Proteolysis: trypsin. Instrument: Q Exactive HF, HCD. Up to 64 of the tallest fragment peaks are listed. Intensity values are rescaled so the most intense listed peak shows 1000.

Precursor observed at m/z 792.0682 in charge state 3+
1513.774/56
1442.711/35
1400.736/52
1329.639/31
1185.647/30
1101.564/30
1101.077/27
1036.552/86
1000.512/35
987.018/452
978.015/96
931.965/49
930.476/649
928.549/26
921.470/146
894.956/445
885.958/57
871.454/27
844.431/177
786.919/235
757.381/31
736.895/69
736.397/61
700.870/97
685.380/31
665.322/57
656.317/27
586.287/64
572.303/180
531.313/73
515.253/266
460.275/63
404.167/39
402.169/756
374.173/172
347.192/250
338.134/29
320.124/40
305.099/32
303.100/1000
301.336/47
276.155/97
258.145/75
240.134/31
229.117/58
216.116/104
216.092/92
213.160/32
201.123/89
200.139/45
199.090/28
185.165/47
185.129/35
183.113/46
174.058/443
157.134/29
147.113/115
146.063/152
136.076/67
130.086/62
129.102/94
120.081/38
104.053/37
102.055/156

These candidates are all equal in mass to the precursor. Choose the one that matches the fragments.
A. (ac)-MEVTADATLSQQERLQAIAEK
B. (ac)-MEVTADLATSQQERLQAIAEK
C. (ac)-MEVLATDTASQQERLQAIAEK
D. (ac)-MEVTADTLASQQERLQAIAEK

C

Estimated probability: 99%
Assigned peaks:
102.055 → E immonium
104.053 → M immonium
129.102 → y1-H2O
130.086 → y1-NH3
146.063 → a1
147.113 → y1
157.134 → int LA-CO
174.058 → b1
185.129 → int LA
185.165 → int VL-CO
201.123 → int EV-CO
213.160 → int VL
229.117 → int EV
258.145 → y2-H2O
276.155 → y2
303.100 → b2
347.192 → y3
374.173 → a3
402.169 → b3
460.275 → y4
515.253 → b4
531.313 → y5
586.287 → b5
736.397 → y13++
736.895 → y13++ M+1
786.919 → y14++
844.431 → y15++
885.958 → y16-H2O++
894.956 → y16++
921.470 → y17-H2O++
928.549 → y8
930.476 → y17++
978.015 → y18-H2O++
987.018 → y18++
1036.552 → y19++
1101.077 → y20++
1185.647 → y10
1400.736 → y12